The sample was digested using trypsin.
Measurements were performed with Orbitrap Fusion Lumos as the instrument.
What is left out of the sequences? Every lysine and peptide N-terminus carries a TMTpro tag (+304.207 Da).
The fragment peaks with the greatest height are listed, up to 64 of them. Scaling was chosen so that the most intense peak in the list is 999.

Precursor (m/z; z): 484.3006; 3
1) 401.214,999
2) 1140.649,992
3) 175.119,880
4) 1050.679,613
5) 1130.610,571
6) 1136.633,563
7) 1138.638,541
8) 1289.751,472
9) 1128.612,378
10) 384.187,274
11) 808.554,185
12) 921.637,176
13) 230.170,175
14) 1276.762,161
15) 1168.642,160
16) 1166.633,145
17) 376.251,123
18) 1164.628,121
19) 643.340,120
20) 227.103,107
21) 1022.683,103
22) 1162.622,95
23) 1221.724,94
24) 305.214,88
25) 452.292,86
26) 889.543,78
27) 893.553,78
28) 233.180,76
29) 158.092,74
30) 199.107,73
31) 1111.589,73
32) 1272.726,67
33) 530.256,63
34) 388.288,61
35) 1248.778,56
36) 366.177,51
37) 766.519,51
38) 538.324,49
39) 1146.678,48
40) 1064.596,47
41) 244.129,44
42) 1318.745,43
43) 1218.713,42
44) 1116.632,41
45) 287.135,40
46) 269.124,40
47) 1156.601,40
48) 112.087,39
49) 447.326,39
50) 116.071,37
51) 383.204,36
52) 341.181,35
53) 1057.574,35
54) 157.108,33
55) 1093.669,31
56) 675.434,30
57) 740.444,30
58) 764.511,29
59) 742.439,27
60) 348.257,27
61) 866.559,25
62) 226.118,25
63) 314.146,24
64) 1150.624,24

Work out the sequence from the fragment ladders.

Precursor record: m/z 484.3006 | charge 3+ | neutral mass 1449.880 Da.

Here is the y series, read from the C-terminus and starting from water plus a proton (19.018):
y1 175.119: +156.101 = R
y3 401.214: +226.095 = perhaps E + P (order unknown)
y4 530.256: +129.042 = E
y5 643.340: +113.084 = L/I
From the last y ion to the whole peptide (MH+): 807.55 = perhaps A + K(+304.21), after taking off the terminal +304.21 (order unknown)

b series, read from the N-terminus, starting from a proton (1.007):
b1 376.251: +375.244 = A with the terminal +304.21
b2 808.554: +432.303 = K(+304.21)
b3 921.637: +113.083 = L/I
b4 1050.679: +129.042 = E
Gap between the last b ion and the whole peptide (MH+, less water): 382.20 = unidentified residues

Sequence with mass gaps: AKLE[226.095]R. Read L as L or I.

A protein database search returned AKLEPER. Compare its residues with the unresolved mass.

PE accounts for the 226.095 gap (calc. 226.095).
Its calculated mass is 1449.880 Da, and the precursor gives 1449.880.

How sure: secure
Peak labels: 401.214 -> y3, 175.119 -> y1, 1050.679 -> b4, 384.187 -> y3-NH3, 808.554 -> b2, 921.637 -> b3, 376.251 -> b1, 643.340 -> y5, 1022.683 -> a4, 305.214 -> tag ion, 158.092 -> y1-NH3, 530.256 -> y4, 538.324 -> y6²⁺, 287.135 -> y2-NH3, 112.087 -> imm. R-NH3, 383.204 -> y3-H2O, 157.108 -> y1-H2O, 675.434 -> int. KLE, 348.257 -> a1